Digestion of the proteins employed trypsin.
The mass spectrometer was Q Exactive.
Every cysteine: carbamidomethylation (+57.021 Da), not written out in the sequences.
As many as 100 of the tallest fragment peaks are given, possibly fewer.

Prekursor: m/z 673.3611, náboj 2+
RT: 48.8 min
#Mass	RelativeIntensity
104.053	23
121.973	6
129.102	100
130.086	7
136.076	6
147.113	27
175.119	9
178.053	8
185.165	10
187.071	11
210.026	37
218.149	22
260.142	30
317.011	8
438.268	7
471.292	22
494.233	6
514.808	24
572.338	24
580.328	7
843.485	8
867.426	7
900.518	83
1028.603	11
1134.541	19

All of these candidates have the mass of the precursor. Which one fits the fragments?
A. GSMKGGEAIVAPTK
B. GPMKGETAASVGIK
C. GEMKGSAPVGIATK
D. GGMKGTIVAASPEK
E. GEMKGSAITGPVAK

Chosen: E (GEMKGSAITGPVAK). The b and y ion matches total 1 for A, 1 for B, 7 for C, 1 for D and 10 for E.

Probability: 99%
Explained peaks:
147.113 → y1
218.149 → y2
471.292 → y5
572.338 → y6
843.485 → y9
900.518 → y10
1028.603 → y11
514.808 → y11++
580.328 → y12++
187.071 → b2
129.102 → y1-H2O
130.086 → y1-NH3
260.142 → int(MK)
104.053 → imm(M)